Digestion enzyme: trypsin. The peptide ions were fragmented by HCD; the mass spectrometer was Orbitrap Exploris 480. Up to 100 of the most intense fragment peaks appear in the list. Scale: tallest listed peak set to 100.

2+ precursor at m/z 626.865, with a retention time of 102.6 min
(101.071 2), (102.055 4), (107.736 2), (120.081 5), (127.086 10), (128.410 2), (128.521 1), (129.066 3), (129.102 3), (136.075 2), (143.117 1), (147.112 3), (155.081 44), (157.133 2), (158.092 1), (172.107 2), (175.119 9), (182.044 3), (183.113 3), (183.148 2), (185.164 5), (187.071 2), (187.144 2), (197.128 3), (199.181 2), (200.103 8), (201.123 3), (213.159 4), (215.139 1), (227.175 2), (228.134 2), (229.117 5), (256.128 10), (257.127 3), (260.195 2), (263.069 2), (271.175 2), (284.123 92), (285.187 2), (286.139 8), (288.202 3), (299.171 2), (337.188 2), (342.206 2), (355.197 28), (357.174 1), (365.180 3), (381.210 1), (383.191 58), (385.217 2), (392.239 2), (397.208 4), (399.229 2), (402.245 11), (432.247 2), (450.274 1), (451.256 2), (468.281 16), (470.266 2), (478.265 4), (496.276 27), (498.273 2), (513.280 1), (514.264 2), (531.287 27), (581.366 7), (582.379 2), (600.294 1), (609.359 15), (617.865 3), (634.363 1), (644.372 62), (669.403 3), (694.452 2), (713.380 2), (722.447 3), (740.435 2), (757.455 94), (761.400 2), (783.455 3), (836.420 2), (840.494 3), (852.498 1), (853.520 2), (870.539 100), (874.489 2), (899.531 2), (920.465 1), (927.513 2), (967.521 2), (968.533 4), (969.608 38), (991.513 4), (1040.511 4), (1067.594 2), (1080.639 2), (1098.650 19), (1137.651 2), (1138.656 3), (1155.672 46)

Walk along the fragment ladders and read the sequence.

Precursor: m/z 626.865; charge: 2+; neutral mass: 1251.715 Da.

Beginning at water plus a proton (19.018), read the y ions from the C-terminus:
y1 175.119: +156.101 = R
y2 288.202: +113.083 = L/I
y3 402.245: +114.043 = N
y4 531.287: +129.042 = E
y5 644.372: +113.085 = L/I
y6 757.455: +113.083 = L/I
y7 870.539: +113.084 = L/I
y8 969.608: +99.069 = V
y9 1098.650: +129.042 = E
y10 1155.672: +57.022 = G
Subtracting the last y ion from MH+: 97.05 = P

b ladder as read from the N-terminus, with a proton (1.007) as the base:
b2 155.081: +154.074 = possibly G + P (order not shown)
b3 284.123: +129.042 = E
b4 383.191: +99.068 = V
b5 496.276: +113.085 = L/I
b6 609.359: +113.083 = L/I
b7 722.447: +113.088 = L/I

The peptide in the match is PGEVLLLENLR, at 1251.719 Da by calculation. These steps cannot tell L from I.

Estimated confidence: 99%
Fragment ions:
- 102.06: E immonium
- 127.09: a2
- 155.08: b2
- 158.09: y1-NH3
- 175.12: y1
- 185.16: int(VL-CO)
- 187.07: int(GE)
- 199.18: int(LL-CO)
- 201.12: int(EV-CO)
- 213.16: int(VL)
- 227.18: int(LL)
- 228.13: int(NL)
- 229.12: int(EV)
- 256.13: a3
- 271.18: y2-NH3
- 284.12: b3
- 286.14: int(GEV)
- 288.20: y2
- 355.20: a4
- 357.17: int(LEN)
- 365.18: b4-H2O
- 383.19: b4
- 385.22: y3-NH3
- 402.25: y3
- 468.28: a5
- 478.27: b5-H2O
- 496.28: b5
- 513.28: y4-H2O
- 514.26: y4-NH3
- 531.29: y4
- 581.37: a6
- 609.36: b6
- 617.87: precursor-H2O 2+
- 644.37: y5
- 694.45: a7
- 722.45: b7
- 740.44: y6-NH3
- 757.46: y6
- 853.52: y7-NH3
- 870.54: y7
- 969.61: y8
- 1080.64: y9-H2O
- 1098.65: y9
- 1137.65: y10-H2O
- 1138.66: y10-H2O isotope
- 1155.67: y10